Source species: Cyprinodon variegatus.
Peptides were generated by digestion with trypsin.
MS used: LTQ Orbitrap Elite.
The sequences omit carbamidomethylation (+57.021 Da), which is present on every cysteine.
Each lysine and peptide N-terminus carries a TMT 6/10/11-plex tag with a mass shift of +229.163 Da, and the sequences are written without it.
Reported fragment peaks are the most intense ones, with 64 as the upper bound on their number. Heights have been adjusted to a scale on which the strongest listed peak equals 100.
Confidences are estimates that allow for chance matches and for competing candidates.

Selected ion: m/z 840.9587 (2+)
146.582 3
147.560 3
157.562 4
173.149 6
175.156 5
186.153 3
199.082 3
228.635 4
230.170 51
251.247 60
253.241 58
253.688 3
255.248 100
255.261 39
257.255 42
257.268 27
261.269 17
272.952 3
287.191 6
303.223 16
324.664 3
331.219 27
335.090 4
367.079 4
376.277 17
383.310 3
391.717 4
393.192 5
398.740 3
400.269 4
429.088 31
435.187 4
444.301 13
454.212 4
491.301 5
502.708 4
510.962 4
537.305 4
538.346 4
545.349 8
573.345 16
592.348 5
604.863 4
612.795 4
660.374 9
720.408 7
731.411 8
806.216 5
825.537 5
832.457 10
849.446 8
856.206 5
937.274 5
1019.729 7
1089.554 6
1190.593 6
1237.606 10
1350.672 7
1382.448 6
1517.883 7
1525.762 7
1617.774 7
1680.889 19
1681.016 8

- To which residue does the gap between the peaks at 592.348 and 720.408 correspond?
  Difference 128.060, in line with glutamine (Q) (residue mass 128.059).

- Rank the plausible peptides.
  TIESATEQTDK (very strong, 99%)

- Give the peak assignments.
  230.170 = intact tag, 303.223 = a1, 331.219 = b1, 376.277 = y1, 444.301 = b2, 491.301 = y2, 545.349 = a3, 573.345 = b3, 592.348 = y3, 660.374 = b4, 720.408 = y4, 731.411 = b5, 832.457 = b6, 849.446 = y5, 1089.554 = b8, 1190.593 = b9, 1237.606 = y9, 1350.672 = y10, 1680.889 = p

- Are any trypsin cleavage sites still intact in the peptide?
  No missed cleavages.

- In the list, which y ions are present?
  y1, y2, y3, y4, y5, y9 and y10.

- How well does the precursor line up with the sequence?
  A theoretical m/z of 840.9564 puts the error at +2.7 ppm.

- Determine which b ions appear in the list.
  b1, b2, b3, b4, b5, b6, b8 and b9.